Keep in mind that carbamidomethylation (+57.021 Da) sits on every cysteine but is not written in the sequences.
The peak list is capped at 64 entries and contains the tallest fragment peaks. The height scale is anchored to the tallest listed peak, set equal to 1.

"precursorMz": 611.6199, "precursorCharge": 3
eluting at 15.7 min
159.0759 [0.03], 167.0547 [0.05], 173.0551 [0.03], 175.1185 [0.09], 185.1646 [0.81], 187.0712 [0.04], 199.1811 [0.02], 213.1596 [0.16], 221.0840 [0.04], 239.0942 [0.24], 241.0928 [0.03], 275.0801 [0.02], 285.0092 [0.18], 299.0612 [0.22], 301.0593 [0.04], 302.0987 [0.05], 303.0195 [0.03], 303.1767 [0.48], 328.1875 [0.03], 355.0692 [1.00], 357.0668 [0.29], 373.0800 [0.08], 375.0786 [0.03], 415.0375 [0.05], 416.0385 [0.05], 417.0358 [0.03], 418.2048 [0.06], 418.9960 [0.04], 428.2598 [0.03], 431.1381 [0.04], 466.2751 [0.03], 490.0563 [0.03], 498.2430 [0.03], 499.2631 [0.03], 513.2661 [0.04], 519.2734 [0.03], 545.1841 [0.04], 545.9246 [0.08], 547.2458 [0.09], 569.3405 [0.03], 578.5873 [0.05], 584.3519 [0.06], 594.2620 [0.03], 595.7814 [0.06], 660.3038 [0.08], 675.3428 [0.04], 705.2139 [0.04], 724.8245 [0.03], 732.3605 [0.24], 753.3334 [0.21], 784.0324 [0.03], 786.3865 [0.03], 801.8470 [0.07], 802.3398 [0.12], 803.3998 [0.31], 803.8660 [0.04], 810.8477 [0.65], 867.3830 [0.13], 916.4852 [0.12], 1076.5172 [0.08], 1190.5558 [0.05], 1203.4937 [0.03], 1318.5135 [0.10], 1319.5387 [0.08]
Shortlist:
1. VIDGEENCIAGKEDQR (prob. 0.99)
PTMs: only the fixed ones; Formula: C73H121N23O30S; Calculated monoisotopic mass: 1831.8370 Da; Matched intensity: 56%; Backbone bonds with an ion: 15 of 15; Observed mass: 1831.838 Da
Fragment assignments:
185.1646: a2
810.8477: y14²⁺
303.1767: y2
803.3998: y7
732.3605: y6
753.3334: y13²⁺
213.1596: b2
867.3830: y15²⁺
916.4852: y8
802.3398: y14-NH3²⁺
547.2458: y4
175.1185: y1
660.3038: y11²⁺
1076.5172: y9
801.8470: y14-H2O²⁺
418.2048: y3
595.7814: y10²⁺
1190.5558: y10
302.0987: DGE internal
675.3428: y5
431.1381: DGEE internal
187.0712: GE internal
173.0551: DG internal
724.8245: y12²⁺
328.1875: b3
159.0759: GE-CO internal
275.0801: NC internal

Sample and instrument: Sample organism: Nicotiana benthamiana. Sample conditions: material: leaf. Protein digestion was performed with trypsin. Fragmentation: HCD; instrument: Q Exactive.